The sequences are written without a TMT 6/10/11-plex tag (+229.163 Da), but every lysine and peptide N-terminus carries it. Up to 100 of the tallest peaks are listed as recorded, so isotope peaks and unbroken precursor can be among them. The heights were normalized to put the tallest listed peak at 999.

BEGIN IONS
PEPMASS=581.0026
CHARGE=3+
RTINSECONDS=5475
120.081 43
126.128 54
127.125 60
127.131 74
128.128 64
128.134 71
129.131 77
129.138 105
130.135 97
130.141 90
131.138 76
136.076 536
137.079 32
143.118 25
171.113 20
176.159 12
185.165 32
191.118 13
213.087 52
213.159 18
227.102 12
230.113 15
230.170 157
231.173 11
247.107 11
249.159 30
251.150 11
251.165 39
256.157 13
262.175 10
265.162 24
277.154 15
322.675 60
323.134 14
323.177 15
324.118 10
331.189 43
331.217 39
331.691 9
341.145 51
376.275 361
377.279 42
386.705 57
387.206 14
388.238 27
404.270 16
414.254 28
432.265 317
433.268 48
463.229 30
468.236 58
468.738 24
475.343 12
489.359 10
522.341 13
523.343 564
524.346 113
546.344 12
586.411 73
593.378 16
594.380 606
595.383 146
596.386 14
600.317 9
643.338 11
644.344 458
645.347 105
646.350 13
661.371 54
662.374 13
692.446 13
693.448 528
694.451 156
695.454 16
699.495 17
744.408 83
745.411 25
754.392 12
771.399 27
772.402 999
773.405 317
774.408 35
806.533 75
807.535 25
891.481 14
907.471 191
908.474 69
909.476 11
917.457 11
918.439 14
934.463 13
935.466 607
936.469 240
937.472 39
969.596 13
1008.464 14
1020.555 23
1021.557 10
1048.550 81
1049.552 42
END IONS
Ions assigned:
376.28 → y1 +K
523.34 → y2 +F
262.18 → y2^2+
594.38 → y3 +A
693.45 → y4 +V
806.53 → y5 +I
969.60 → y6 +Y
331.22 → b1 +T
432.27 → b2 +T
644.34 → b4 +PD
772.40 → b5 +Q
935.47 → b6 +Y
1048.55 → b7 +I
414.25 → b2-H2O
754.39 → b5-H2O
917.46 → b6-H2O
918.44 → b6-NH3
404.27 → a2
744.41 → a5
907.47 → a6
1020.56 → a7
143.12 → internal-VA-CO
171.11 → internal-VA
185.17 → internal-IV-CO
213.09 → internal-PD
213.16 → internal-IV
249.16 → internal-YI-CO
277.15 → internal-YI
341.15 → internal-PDQ
120.08 → imm. F
136.08 → imm. Y
230.17 → tag ion
126.13 → reporter ion
127.13 → reporter ion
127.13 → reporter ion
128.13 → reporter ion
128.13 → reporter ion
129.13 → reporter ion
129.14 → reporter ion
130.14 → reporter ion
130.14 → reporter ion
131.14 → reporter ion
137.08 → imm. Y 13C
231.17 → tag ion 13C
377.28 → y1 13C
433.27 → b2 13C
524.35 → y2 13C
595.38 → y3 13C
596.39 → y3 13C2
645.35 → b4 13C
646.35 → b4 13C2
694.45 → y4 13C
695.45 → y4 13C2
745.41 → a5 13C
773.41 → b5 13C
774.41 → b5 13C2
807.54 → y5 13C
908.47 → a6 13C
909.48 → a6 13C2
936.47 → b6 13C
937.47 → b6 13C2
1021.56 → a7 13C
1049.55 → b7 13C
Candidates:
  TTPDQYIVAFK 0.99
Chemical formula: C76[13C]8H131N15[15N]2O22
Intensity explained: 91%
Backbone bonds with an ion: 9 of 10
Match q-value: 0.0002
From protein: Xanthine dehydrogenase (ry, P10351)
Residues: 414-424
Observed mass: 1739.986 Da
Residues the ladder does not order: P3-D4

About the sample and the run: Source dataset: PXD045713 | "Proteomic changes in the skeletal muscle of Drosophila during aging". Organism of origin: Drosophila melanogaster. Conditions of this sample: run type: fraction series; strain: w1118; material: thorax (skeletal muscle), male; mixed conditions: age 1 week and 8 weeks; fraction: 1. The protease here was trypsin. The peptide ions were fragmented by HCD; the mass spectrometer was Orbitrap Fusion.